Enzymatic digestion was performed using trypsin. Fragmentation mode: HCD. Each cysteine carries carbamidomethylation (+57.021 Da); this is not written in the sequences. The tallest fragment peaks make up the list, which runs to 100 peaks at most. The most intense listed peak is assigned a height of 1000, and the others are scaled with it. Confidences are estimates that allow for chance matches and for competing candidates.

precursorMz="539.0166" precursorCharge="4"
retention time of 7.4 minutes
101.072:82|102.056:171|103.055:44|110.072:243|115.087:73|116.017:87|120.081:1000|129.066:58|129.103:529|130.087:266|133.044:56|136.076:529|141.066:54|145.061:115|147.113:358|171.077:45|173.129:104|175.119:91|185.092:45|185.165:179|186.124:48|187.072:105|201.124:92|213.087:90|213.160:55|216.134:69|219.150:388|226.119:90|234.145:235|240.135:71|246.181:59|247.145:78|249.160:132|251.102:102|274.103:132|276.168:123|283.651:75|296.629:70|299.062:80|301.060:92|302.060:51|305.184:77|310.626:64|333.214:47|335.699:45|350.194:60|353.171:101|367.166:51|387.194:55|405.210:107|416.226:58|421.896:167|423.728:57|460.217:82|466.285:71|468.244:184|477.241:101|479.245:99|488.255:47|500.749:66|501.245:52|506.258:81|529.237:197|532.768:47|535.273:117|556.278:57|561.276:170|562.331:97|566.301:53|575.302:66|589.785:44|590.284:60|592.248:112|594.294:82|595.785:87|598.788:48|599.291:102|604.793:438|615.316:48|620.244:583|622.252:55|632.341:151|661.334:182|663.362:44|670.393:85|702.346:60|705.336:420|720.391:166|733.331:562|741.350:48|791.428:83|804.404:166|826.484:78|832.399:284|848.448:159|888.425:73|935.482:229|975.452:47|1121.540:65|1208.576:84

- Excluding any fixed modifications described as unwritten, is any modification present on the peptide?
  No.

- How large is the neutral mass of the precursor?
  Mass (neutral) 2152.037 Da, computed as (m/z − 1.00728) × 4.

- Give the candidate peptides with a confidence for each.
  * SRDTCIVISGESGAGKTEASK, 0.99

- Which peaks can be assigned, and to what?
  102.056 = immonium E, 129.103 = y1-H2O+, 130.087 = y1-NH3+, 133.044 = immonium C(cam), 147.113 = y1+, 216.134 = y2-H2O+, 234.145 = y2+, 274.103 = SGE internal, 305.184 = y3+, 310.626 = b5++, 367.166 = b6++, 460.217 = b4+, 468.244 = y10++, 532.768 = y11++, 535.273 = y5+, 561.276 = y12++, 592.248 = a5+, 595.785 = y13-H2O++, 604.793 = y13++, 620.244 = b5+, 661.334 = y14++, 663.362 = y6+, 705.336 = a6+, 720.391 = y7+, 733.331 = b6+, 791.428 = y8+, 804.404 = a7+, 832.399 = b7+, 848.448 = y9+, 935.482 = y10+, 1121.540 = y12+, 1208.576 = y13+

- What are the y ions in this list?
  y1, y2, y3, y5, y6, y7, y8, y9, y10, y11, y12, y13 and y14.

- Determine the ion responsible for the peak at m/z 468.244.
  Ion: y10++. m/z: 468.244. Corresponds to the last 10 residues (SGAGKTEASK), charge 2+.